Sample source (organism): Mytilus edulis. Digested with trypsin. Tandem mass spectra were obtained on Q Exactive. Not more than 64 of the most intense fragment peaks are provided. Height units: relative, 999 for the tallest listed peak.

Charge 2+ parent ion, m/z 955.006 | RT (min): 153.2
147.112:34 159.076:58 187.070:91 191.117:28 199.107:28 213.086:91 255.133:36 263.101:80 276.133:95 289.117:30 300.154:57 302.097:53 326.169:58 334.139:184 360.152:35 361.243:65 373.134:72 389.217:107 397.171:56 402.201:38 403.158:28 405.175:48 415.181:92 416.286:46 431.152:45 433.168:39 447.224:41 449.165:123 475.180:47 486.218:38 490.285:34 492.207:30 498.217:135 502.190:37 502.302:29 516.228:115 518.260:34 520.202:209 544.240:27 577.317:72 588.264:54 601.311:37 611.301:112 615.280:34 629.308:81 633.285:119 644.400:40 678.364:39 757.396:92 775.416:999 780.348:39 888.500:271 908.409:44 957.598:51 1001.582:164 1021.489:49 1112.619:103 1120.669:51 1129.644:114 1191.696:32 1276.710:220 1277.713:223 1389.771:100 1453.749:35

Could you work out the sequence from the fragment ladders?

Precursor neutral mass is 1907.997 Da (m/z 955.006, charge state 2+).

y series, read from the C-terminus, beginning at water plus a proton (19.018):
y1 147.112: +128.094 = K
y3 361.243: +214.131 = maybe L/I + T; order not shown
y4 490.285: +129.042 = E
y5 577.317: +87.032 = S
y6 678.364: +101.047 = T
y7 775.416: +97.052 = P
y8 888.500: +113.084 = L/I
y9 1001.582: +113.082 = L/I
y10 1129.644: +128.062 = Q
y11 1276.710: +147.066 = F
MH+ minus the last y ion: 632.29 = a gap that this step does not resolve

Reading from the N-terminal end, the b series starts at a proton (1.007):
b? 187.070: +186.063 = maybe W, or A + D, or E + G; order not shown
b? 334.139: +147.069 = F
b? 449.165: +115.026 = D
b? 520.202: +71.037 = A
b? 633.285: +113.083 = L/I
b? 780.348: +147.063 = F
b? 908.409: +128.061 = Q
b? 1021.489: +113.080 = L/I

Combined: [gap 186.063]FDALFQLLPTSE[gap 214.131]K. These steps give only the mass of each gap. Read L as L or I.

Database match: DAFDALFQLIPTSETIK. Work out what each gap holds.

- DA: calculated 186.064, observed 186.063
- TI: calculated 214.132, observed 214.131
Total: 1907.988 Da calculated, 1907.997 Da from the precursor.

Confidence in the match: 0.99
Annotated peaks: 147.112 [y1 +K] | 361.243 [y3 +TI] | 490.285 [y4 +E] | 577.317 [y5 +S] | 678.364 [y6 +T] | 775.416 [y7 +P] | 888.500 [y8 +I] | 1001.582 [y9 +L] | 1129.644 [y10 +Q] | 1276.710 [y11 +F] | 187.070 [b2 +DA] | 334.139 [b3 +F] | 449.165 [b4 +D] | 520.202 [b5 +A] | 633.285 [b6 +L] | 780.348 [b7 +F] | 908.409 [b8 +Q] | 1021.489 [b9 +L] | 1112.619 [y10-NH3] | 431.152 [b4-H2O] | 502.190 [b5-H2O] | 615.280 [b6-H2O] | 159.076 [a2] | 492.207 [a5] | 199.107 [internal PT] | 263.101 [internal FD] | 276.133 [internal FQ] | 300.154 [internal DAL] | 389.217 [internal LFQ] | 405.175 [internal AFDA] | 415.181 [internal PTSE] | 447.224 [internal FDAL] | 502.302 [internal LFQL] | 516.228 [internal PTSET] | 629.308 [internal PTSETI] | 1277.713 [y11 iso1]
Probably co-isolated: ETLIDM(ox)AYSLIEVGLVK, charge 2, m/z 955.52; its peaks: 416.286 [y4] | 957.598 [y9] | 1191.696 [y11] | 1453.749 [y13]